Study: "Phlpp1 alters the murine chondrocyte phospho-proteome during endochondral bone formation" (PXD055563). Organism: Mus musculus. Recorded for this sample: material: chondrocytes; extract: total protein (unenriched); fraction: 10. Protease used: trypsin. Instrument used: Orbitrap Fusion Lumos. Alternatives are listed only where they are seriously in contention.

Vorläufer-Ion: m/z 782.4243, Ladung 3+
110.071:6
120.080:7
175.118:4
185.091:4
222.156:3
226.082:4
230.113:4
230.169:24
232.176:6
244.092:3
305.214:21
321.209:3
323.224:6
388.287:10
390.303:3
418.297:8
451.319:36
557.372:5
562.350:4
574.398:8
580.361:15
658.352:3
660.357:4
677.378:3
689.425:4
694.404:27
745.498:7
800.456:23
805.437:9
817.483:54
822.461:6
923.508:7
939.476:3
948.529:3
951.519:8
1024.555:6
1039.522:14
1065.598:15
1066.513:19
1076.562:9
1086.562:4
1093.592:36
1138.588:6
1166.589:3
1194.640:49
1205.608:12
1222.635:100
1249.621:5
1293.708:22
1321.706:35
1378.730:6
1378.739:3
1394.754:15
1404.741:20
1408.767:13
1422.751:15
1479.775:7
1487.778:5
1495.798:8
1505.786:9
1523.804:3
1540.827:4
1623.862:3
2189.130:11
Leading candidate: (+304.21)-LRQDFEEVTTQNEK(+304.21) [confident, 99%]
Precursor mass error: -0.4 ppm
Matched intensity: 75%
Bond coverage: 11 of 13
Source protein: E3 ubiquitin-protein ligase BRE1A (Rnf20, Q5DTM8)
Organism: Mus musculus
Order taken from the database: Q3-D4, F5-E6
Peak identities:
120.080 → immonium F
230.113 → TQ internal
244.092 → QD internal
305.214 → whole tag
390.303 → a1
418.297 → b1
451.319 → y1
557.372 → b2-NH3
562.350 → y2-H2O
574.398 → b2
580.361 → y2
677.378 → y3-NH3
694.404 → y3
800.456 → b4-NH3
805.437 → y4-NH3
817.483 → b4
822.461 → y4
923.508 → y5
1024.555 → y6
1065.598 → a6
1076.562 → b6-NH3
1093.592 → b6
1194.640 → a7
1205.608 → b7-NH3
1222.635 → b7
1293.708 → a8
1321.706 → b8
1394.754 → a9
1404.741 → b9-H2O
1422.751 → b9
1495.798 → a10
1505.786 → b10-H2O
1523.804 → b10